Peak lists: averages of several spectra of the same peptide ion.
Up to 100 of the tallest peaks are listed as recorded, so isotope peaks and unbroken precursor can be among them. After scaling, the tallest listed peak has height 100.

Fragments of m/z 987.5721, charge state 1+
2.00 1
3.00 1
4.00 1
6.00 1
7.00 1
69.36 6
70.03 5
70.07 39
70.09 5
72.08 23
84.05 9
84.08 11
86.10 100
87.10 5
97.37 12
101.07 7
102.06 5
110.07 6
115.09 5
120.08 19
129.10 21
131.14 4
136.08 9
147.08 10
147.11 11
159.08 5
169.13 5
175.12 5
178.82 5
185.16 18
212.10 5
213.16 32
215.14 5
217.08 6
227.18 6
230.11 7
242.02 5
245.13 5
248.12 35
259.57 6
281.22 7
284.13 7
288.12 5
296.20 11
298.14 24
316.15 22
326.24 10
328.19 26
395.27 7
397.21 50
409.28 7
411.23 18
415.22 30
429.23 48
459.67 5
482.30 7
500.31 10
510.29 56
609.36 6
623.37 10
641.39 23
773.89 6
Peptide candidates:
1. LVDSILVTQ [confident]
Formula: C44H78N10O15
Monoisotopic mass: 986.5648 Da
Matched intensity: 64%
Bond coverage: 6 of 8
Stretches of unproven order: L1-V2
Fragment matches: 147.08 = y1 +Q | 248.12 = y2 +T | 213.16 = b2 +LV | 328.19 = b3 +D | 415.22 = b4 +S | 641.39 = b6 +IL | 230.11 = y2-H2O | 397.21 = b4-H2O | 510.29 = b5-H2O | 623.37 = b6-H2O | 185.16 = a2 | 227.18 = int IL | 298.14 = int DSI-H2O | 316.15 = int DSI | 326.24 = int ILV | 429.23 = int DSIL | 72.08 = V immonium | 84.05 = Q-NH3 immonium | 86.10 = L/I immonium | 101.07 = Q immonium | 87.10 = L/I immonium M+1

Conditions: Organism(s): Escherichia coli. Fragmented by HCD.